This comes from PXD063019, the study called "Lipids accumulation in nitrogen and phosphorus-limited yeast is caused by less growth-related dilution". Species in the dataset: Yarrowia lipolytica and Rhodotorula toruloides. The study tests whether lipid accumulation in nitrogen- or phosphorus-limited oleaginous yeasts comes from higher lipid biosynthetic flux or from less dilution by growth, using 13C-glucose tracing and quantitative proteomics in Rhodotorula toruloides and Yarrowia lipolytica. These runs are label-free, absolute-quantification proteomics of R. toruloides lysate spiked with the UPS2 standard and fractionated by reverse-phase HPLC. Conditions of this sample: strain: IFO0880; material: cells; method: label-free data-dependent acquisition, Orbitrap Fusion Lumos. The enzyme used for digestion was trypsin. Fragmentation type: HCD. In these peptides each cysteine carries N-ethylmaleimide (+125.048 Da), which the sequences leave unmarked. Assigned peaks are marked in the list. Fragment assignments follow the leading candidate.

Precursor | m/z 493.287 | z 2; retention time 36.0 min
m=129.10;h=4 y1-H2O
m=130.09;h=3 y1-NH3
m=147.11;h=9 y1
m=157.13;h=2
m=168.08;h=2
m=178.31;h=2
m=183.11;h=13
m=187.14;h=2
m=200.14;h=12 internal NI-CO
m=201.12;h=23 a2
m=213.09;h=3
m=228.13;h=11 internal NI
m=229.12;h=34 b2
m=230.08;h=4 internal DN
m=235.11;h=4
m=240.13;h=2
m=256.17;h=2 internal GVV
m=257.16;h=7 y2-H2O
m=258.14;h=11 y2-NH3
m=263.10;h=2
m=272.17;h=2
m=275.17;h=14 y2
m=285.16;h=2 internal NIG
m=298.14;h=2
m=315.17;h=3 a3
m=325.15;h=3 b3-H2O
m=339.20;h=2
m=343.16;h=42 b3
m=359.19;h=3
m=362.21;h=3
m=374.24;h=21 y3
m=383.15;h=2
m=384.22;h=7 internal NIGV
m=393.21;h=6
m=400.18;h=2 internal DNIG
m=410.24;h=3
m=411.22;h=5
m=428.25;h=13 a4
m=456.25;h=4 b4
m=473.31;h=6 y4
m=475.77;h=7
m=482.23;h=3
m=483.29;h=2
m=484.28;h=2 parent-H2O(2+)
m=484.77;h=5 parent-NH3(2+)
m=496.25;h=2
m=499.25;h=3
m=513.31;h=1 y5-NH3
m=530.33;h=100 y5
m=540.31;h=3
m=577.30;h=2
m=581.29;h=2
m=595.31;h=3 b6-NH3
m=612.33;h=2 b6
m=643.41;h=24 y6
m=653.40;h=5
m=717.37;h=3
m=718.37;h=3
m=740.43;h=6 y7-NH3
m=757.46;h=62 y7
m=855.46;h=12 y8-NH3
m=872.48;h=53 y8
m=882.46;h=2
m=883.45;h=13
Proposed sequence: LDNIGVVQK
Estimated confidence: 99%
Chemical formula: C43H76N12O14
Monoisotopic mass: 984.5604 Da
Intensity explained: 83%
Cleavages seen: 8 of 8
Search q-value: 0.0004
Order taken from the database: none